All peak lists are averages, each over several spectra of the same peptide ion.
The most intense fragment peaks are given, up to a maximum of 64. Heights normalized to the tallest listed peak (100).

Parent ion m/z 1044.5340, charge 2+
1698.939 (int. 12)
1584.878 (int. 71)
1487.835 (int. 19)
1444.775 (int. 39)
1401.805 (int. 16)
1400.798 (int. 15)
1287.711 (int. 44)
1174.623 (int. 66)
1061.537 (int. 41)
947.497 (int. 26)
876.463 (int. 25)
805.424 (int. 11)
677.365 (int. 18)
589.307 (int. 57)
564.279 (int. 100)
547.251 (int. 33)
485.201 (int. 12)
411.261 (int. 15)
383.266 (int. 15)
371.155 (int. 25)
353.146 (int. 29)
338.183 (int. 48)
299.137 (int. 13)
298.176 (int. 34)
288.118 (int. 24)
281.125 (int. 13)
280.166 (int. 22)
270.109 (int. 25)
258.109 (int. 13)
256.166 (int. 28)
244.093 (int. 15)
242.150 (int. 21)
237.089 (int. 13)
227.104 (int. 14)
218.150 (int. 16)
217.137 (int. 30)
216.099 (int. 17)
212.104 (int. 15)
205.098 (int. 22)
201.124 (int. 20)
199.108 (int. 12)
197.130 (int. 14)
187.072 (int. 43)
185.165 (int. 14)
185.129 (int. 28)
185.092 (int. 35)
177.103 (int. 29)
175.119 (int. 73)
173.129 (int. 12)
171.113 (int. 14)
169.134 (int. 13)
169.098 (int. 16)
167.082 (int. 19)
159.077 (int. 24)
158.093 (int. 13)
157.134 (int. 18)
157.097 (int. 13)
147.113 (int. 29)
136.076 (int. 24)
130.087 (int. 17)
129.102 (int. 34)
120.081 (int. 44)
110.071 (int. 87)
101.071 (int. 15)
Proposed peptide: DATTN(+0.98)PSLILNAAQIPEYR (prob. 99%)
Elemental formula: C91H146N24O32
Cleavages seen: 15 of 18
Protein match: Transaldolase B (talB, P0A870)
Peaks accounted for: 101.071 [Imm-Q]; 136.076 [Imm-Y]; 157.097 [internal PS-CO]; 158.093 [y1-NH3]; 159.077 [a2]; 167.082 [internal PS-H2O]; 173.129 [internal SL-CO]; 175.119 [y1]; 185.092 [internal PS]; 187.072 [b2]; 199.108 [internal PE-CO]; 201.124 [internal SL]; 227.104 [internal PE]; 242.150 [internal QI]; 270.109 [b3-H2O]; 280.166 [internal PSL-H2O]; 288.118 [b3]; 298.176 [internal PSL]; 338.183 [y2]; 371.155 [b4-H2O]; 411.261 [internal PSLI]; 547.251 [y4-NH3]; 564.279 [y4]; 677.365 [y5]; 805.424 [y6]; 876.463 [y7]; 947.497 [y8]; 1061.537 [y9]; 1174.623 [y10]; 1287.711 [y11]; 1400.798 [y12]; 1401.805 [y12 isotope]; 1487.835 [y13]; 1584.878 [y14]

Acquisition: Material from Escherichia coli was analysed. Precursors were fragmented using HCD.